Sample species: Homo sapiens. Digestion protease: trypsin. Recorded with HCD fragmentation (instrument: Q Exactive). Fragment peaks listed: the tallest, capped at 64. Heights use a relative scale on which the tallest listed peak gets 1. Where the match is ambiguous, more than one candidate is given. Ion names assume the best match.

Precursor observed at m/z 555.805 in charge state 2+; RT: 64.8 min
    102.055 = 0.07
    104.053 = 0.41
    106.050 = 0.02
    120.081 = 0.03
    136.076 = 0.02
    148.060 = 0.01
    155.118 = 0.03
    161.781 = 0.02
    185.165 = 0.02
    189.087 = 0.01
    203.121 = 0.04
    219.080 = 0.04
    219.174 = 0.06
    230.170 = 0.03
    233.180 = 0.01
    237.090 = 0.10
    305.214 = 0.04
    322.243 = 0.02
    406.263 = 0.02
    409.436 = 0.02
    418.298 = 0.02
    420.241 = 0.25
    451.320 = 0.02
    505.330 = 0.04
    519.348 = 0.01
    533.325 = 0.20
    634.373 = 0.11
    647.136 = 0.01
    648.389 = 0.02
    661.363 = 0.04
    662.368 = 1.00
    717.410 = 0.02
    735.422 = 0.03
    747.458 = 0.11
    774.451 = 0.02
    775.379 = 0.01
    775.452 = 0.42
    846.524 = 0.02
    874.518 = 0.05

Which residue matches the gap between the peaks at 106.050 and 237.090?
The step is 131.040; methionine (M) has residue mass 131.040 and matches it.

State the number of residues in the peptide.
Peptide length = 7 residues.

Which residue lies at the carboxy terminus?
S, that is, serine.

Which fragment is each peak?
106.050 → y1 +S
237.090 → y2 +M
420.241 → b1 +(tmtpro)-D
533.325 → b2 +I
662.368 → b3 +E
775.452 → b4 +L
874.518 → b5 +V
219.080 → y2-H2O
505.330 → a2
634.373 → a3
747.458 → a4
846.524 → a5
102.055 → Imm-E
104.053 → Imm-M
305.214 → intact tag

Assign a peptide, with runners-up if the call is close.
{"(tmtpro)-DIELVMS": "99%"}

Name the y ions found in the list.
y1 and y2.

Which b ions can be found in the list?
b1, b2, b3, b4 and b5.

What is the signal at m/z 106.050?
It is y1 at m/z 106.050: the last residue (S), charge 1+.